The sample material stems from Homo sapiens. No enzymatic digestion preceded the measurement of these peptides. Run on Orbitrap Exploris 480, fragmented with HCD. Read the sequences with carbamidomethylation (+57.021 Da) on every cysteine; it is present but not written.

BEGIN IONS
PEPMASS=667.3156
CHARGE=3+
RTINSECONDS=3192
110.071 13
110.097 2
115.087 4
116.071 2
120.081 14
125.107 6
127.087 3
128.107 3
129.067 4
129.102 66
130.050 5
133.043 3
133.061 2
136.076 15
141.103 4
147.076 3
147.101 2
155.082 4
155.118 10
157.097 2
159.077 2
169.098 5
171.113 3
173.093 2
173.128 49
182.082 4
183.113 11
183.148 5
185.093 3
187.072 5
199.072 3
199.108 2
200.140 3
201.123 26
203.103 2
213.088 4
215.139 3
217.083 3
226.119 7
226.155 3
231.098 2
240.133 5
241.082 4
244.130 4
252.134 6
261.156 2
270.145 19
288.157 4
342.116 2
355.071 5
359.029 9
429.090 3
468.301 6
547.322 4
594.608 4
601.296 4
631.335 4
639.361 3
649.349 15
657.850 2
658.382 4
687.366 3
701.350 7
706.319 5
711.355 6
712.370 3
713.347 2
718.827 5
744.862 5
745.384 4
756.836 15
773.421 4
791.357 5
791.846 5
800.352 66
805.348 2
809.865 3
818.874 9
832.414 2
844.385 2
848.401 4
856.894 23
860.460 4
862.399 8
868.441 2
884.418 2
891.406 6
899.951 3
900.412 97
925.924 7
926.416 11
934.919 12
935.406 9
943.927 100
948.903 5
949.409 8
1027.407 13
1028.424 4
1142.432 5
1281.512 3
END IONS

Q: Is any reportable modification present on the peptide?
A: No modification to report.

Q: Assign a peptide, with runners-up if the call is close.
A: LSSLSTLRDGNWRDGCY
Estimated probability: 99%
Other contenders: nothing close

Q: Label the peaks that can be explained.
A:
* 943.927 = y16(2+)
* 900.412 = y15(2+)
* 800.352 = y13(2+)
* 173.128 = a2
* 201.123 = b2
* 856.894 = y14(2+)
* 270.145 = b3-H2O
* 136.076 = Y immonium
* 756.836 = y12(2+)
* 1027.407 = y8
* 934.919 = y16-H2O(2+)
* 183.113 = b2-H2O
* 935.406 = y16-NH3(2+)
* 891.406 = y15-H2O(2+)
* 1142.432 = y9
* 791.846 = y13-NH3(2+)
* 791.357 = y13-H2O(2+)
* 706.319 = y11(2+)
* 182.082 = y1
* 288.157 = b3
* 1281.512 = y10-NH3
* 215.139 = int(TL)
* 133.043 = C(cam) immonium
* 342.116 = y2

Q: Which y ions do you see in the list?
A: y1, y2, y8, y9, y11, y12, y13, y14, y15 and y16.

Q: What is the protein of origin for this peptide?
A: SLAIN motif-containing protein 1 (SLAIN1, Q8ND83), residues 552 to 568.

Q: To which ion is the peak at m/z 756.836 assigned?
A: m/z 756.836 is labelled y12(2+), which refers to the last 12 residues (TLRDGNWRDGCY), charge 2+.

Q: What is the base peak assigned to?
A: m/z 943.927 represents y16(2+), namely the last 16 residues (SSLSTLRDGNWRDGCY), charge 2+.